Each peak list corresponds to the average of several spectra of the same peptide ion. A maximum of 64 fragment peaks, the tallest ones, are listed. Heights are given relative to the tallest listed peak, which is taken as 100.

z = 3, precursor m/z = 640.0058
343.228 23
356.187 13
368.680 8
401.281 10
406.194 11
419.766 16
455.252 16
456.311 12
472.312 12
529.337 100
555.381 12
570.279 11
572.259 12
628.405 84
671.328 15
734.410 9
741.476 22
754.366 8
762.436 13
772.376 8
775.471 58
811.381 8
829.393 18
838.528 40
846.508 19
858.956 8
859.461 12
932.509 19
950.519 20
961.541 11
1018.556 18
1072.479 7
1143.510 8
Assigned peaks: b3 (356.187), y3 (401.281), b4 (455.252), y4 (472.312), y5 (529.337), b5 (570.279), y6 (628.405), b6 (671.328), b7-H2O (754.366), b7 (772.376), y7 (775.471), b8-H2O (811.381), b8 (829.393), y8 (846.508), y9 (961.541), y10 (1018.556), b11 (1072.479), b12 (1143.510)
Best candidate: VQQVDTTGAGDAFVGALLR 99%
PTMs: none
Molecular formula: C83H136N24O28
Monoisotopic mass: 1916.9956 Da
Intensity explained: 64%
Backbone bonds with an ion: 14 of 18
Residues whose order the peaks leave open: V1-Q3, L17-R19

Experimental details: Source species: Zea mays. Precursors were fragmented using CID.